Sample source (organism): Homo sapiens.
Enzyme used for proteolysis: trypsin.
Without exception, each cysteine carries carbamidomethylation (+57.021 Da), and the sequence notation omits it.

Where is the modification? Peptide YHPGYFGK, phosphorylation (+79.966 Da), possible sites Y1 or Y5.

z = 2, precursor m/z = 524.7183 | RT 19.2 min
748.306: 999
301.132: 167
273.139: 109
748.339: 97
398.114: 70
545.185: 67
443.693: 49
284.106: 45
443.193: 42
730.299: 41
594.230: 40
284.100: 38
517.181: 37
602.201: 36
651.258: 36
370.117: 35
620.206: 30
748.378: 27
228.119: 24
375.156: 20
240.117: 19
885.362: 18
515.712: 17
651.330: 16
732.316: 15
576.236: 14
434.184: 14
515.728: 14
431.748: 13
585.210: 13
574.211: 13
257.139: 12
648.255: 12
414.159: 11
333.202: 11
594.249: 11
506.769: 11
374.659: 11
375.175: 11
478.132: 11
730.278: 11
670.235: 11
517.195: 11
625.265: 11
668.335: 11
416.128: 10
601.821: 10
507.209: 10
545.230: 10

The peptide is YHPGY[Phospho]FGK; the site is Y5. Ion(s) b2 at 301.132, y7++ at 443.193 and y6 at 748.306: match for Y5, no match for Y1.

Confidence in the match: firm
Explained peaks: 594.230 = y4 | 651.258 = y5 | 748.306 = y6 | 374.659 = y6++ | 885.362 = y7 | 443.193 = y7++ | 301.132 = b2 | 414.159 = b6-H2O++ | 273.139 = a2 | 515.712 = prec-H2O++ | 398.114 = internal PGY[Phospho] | 545.185 = internal PGY[Phospho]F | 602.201 = internal PGY[Phospho]FG